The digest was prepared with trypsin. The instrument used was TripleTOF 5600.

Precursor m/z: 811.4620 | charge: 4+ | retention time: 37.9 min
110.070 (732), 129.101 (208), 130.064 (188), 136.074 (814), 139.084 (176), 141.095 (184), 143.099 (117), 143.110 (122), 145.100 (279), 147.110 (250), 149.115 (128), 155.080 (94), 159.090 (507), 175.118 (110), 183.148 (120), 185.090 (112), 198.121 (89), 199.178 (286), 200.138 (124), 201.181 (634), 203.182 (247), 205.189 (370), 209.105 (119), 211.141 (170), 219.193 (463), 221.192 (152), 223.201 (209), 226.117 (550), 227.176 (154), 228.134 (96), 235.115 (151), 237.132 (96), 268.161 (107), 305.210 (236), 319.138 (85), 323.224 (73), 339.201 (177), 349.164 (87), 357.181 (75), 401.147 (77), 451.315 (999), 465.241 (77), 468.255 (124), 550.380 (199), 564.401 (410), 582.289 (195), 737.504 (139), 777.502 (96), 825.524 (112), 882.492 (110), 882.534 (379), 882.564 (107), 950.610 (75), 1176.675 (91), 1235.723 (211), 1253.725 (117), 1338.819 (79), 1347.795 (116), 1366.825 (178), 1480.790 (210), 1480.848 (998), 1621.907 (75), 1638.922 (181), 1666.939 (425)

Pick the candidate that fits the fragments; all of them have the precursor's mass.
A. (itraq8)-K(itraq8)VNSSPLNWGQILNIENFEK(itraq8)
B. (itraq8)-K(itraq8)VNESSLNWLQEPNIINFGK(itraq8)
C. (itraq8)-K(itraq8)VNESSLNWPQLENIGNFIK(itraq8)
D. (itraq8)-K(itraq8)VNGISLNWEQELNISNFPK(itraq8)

Candidate C.

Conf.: near certain
Fragment ions:
mz,ion
159.090,imm W
305.210,whole tag
319.138,int(GNF)
339.201,int(PQL)
451.315,y1
564.401,y2
582.289,int(PQLEN)
737.504,b1
825.524,y4
882.492,b10(2+)
882.534,y5
950.610,b3
1235.723,b6-H2O
1253.725,b6
1338.819,a7
1366.825,b7
1480.848,b8
1621.907,prec(2+)
1666.939,b9